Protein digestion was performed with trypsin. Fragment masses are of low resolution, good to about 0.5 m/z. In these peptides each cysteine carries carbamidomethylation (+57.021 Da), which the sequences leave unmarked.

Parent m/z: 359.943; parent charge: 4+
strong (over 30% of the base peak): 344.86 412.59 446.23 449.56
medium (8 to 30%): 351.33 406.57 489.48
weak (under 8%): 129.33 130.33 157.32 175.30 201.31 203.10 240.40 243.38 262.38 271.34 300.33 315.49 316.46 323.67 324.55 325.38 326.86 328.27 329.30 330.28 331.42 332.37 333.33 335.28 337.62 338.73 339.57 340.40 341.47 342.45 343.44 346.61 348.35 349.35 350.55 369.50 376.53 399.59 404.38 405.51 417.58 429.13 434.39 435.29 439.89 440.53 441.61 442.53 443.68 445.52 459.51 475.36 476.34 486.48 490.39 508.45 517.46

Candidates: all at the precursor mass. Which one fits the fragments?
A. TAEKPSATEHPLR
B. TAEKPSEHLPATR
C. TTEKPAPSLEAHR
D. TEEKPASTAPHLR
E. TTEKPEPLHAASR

Choose E, TTEKPEPLHAASR. Ion types: b and y; matched: 6 for A, 5 for B, 11 for C, 4 for D and 17 for E.

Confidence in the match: 99%
Labelled peaks: 333.33 y3 +ASR | 404.38 y4 +A | 376.53 y7^2 +PLH | 489.48 y9^2 +PE | 412.59 y11^3 +EK | 446.23 y12^3 +T | 406.57 y11-H2O^3